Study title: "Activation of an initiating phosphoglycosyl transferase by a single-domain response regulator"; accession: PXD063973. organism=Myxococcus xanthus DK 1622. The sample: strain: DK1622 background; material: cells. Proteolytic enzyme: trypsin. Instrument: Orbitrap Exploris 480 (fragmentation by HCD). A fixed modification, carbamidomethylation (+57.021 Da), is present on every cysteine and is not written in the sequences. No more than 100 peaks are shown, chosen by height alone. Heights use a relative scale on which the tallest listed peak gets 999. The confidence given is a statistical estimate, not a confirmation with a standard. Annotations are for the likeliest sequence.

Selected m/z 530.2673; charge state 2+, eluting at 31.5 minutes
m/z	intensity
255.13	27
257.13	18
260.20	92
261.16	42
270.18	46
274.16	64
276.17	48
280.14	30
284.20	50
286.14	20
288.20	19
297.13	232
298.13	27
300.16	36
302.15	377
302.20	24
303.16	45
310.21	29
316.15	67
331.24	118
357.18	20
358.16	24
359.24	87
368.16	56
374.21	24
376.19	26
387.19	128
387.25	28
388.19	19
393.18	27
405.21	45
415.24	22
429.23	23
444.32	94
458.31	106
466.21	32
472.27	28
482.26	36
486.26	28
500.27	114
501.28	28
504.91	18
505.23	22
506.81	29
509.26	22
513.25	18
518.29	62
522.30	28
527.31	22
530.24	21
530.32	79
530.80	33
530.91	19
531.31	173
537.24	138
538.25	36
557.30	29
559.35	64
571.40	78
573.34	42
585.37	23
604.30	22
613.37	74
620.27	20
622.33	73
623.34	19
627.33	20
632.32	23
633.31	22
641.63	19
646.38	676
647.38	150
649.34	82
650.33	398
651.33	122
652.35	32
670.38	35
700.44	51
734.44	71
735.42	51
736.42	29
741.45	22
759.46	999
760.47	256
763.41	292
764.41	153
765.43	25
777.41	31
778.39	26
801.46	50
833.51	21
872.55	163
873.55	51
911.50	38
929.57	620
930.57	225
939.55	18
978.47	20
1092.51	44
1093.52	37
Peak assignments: b7 (650.33) | b8 (763.41) | y2 (297.13) | b8 M+1 (764.41) | b6 (537.24) | b7 M+1 (651.33) | a7 (622.33) | a8 (735.42) | b6 M+1 (538.25) | b5 (466.21) | b3 (280.14) | a8 M+1 (736.42) | b7-H2O (632.32) | a7 M+1 (623.34)
Match: AHAGEALLFM (near certain, 98%)
Modifications: none; Mass error: -1.7 ppm; Cleavages seen: 5 of 9; Peptide ends: one end was not made by the enzyme; Residues the ladder does not order: A1-A3, G4-E5, F9-M10